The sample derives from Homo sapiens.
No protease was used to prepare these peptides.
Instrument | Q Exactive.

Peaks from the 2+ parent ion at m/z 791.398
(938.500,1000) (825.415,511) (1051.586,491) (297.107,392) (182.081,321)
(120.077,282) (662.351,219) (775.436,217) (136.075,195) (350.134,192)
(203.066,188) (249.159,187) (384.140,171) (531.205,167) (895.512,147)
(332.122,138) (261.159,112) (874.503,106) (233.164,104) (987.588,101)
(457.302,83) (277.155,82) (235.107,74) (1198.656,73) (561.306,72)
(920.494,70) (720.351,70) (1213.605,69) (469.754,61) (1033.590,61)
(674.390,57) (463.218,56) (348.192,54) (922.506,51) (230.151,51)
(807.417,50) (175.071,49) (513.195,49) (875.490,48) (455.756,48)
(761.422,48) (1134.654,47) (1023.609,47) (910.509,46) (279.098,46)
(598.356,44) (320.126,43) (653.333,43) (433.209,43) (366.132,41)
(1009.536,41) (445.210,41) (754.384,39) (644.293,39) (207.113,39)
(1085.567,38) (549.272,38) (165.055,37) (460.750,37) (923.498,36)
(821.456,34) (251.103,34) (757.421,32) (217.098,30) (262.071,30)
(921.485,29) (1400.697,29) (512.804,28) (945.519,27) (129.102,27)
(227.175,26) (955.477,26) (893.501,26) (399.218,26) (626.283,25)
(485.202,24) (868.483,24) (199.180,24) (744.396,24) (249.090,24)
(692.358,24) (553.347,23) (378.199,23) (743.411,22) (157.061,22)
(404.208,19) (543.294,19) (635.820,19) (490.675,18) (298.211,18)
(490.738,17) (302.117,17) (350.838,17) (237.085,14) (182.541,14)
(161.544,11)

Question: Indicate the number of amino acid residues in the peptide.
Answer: 13 residues long.

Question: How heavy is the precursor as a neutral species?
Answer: The m/z less the proton mass (1.00728), all multiplied by 2, is 1580.781 Da.

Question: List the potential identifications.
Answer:
* YITKM(+15.99)TAIIFSDY - 99%

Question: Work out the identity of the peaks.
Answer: immonium Y 136.075; internal SD-CO 175.071; y1 182.081; internal II-CO 199.180; internal SD 203.066; internal FS-CO 207.113; internal FS-H2O 217.098; internal II 227.175; internal TK 230.151; internal IF-CO 233.164; internal FS 235.107; internal M(+15.99)T 249.090; a2 249.159; internal IF 261.159; b2 277.155; y2-H2O 279.098; y2 297.107; internal AII 298.211; internal M(+15.99)TA-H2O 302.117; internal M(+15.99)TA 320.126; internal FSD-H2O 332.122; internal IFS 348.192; internal FSD 350.134; y3-H2O 366.132; b3 378.199; y3 384.140; b7-H2O^2 404.208; internal M(+15.99)TAI 433.209; b8-H2O^2 460.750; internal IFSD 463.218; b8^2 469.754; y4-H2O 513.195; y4 531.205; y5-H2O 626.283; y5 644.293; b5 653.333; b6 754.384; b7-CH4SO 761.422; b7-H2O 807.417; b7 825.415; b8-CH4SO 874.503; a8 910.509; b8-H2O 920.494; b8-NH3 921.485; b8 938.500; b9-CH4SO 987.588; b9 1051.586; b10-CH4SO 1134.654; b10 1198.656; b12 1400.697